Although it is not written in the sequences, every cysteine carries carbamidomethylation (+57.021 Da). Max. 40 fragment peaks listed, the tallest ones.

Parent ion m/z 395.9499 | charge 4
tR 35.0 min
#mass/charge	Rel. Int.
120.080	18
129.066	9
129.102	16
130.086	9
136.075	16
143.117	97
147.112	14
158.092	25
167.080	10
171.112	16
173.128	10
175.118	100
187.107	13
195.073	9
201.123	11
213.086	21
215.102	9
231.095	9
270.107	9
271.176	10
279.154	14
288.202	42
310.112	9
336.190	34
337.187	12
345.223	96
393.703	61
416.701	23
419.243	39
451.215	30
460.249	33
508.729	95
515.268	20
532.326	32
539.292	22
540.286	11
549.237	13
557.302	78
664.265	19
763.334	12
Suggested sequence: VDGHKDIQMPDGIR
Estimated probability: 90%
Other candidates: nothing close
PTMs: none
Formula: C66H109N21O22S
Backbone bonds with an ion: 6 of 13
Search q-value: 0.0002
Source protein: Cytoplasmic dynein 1 heavy chain 1 (Dync1h1, Q9JHU4)
Protein positions: 4286-4299
Protein's organism: Mus musculus
Peaks accounted for: y1 175.118, internal-GI-CO 143.117, y3 345.223, y5 557.302, y2 288.202, y4 460.249, y1-NH3 158.092, y5-H2O 539.292, internal-PD 213.086, internal-GI 171.112, y5(2+) 279.154, a2 187.107, y2-NH3 271.176, internal-DGH 310.112, internal-PDG 270.107, b2 215.102

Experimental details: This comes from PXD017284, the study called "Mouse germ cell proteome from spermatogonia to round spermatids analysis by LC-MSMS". Species: Mus musculus. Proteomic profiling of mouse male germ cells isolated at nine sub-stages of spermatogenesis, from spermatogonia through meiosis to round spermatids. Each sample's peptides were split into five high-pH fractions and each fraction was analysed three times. Proteolysis: trypsin. Acquisition details: instrument Q Exactive HF, fragmentation HCD.